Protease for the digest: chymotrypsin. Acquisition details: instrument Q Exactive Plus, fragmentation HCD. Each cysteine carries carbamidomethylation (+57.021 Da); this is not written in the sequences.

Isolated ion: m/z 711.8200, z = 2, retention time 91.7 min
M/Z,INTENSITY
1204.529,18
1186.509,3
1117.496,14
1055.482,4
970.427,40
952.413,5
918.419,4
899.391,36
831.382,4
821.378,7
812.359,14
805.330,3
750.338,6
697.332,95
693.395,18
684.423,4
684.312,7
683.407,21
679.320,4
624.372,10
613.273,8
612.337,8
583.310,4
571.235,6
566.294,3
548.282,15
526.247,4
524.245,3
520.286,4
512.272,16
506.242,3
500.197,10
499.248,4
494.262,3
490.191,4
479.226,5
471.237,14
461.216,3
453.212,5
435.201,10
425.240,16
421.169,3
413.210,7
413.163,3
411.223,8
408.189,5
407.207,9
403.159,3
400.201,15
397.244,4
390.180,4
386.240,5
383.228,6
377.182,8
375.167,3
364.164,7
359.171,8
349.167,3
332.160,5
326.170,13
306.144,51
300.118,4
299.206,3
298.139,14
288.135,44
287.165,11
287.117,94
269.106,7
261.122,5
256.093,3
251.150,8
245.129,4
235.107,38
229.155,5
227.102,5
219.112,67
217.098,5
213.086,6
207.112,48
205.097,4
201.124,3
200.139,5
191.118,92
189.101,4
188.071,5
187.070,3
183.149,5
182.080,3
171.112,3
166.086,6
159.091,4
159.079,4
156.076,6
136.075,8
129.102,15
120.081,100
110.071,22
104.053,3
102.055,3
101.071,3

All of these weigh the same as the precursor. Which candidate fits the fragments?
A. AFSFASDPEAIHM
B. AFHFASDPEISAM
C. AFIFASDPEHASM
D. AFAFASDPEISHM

(A)
b and y ions matched in the spectrum: 14 for A, 2 for B, 2 for C and 3 for D.

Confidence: firm, 99%
Marked peaks:
m/z 102.055: E immonium
m/z 104.053: M immonium
m/z 110.071: H immonium
m/z 120.081: F immonium
m/z 191.118: a2
m/z 207.112: int(FS-CO)
m/z 213.086: int(DP)
m/z 217.098: int(FS-H2O)
m/z 219.112: b2
m/z 227.102: int(PE)
m/z 235.107: int(FS)
m/z 251.150: int(IH)
m/z 269.106: y2-H2O
m/z 287.117: y2
m/z 288.135: b3-H2O
m/z 298.139: int(PEA)
m/z 300.118: int(SDP)
m/z 306.144: b3
m/z 349.167: y6^2+
m/z 400.201: y3
m/z 411.223: int(PEAI)
m/z 413.163: int(DPEA)
m/z 421.169: int(FASD)
m/z 435.201: b4-H2O
m/z 453.212: b4
m/z 471.237: y4
m/z 506.242: b5-H2O
m/z 524.245: b5
m/z 548.282: int(PEAIH)
m/z 679.320: y6-H2O
m/z 697.332: y6
m/z 812.359: y7
m/z 899.391: y8
m/z 970.427: y9
m/z 1117.496: y10
m/z 1186.509: y11-H2O
m/z 1204.529: y11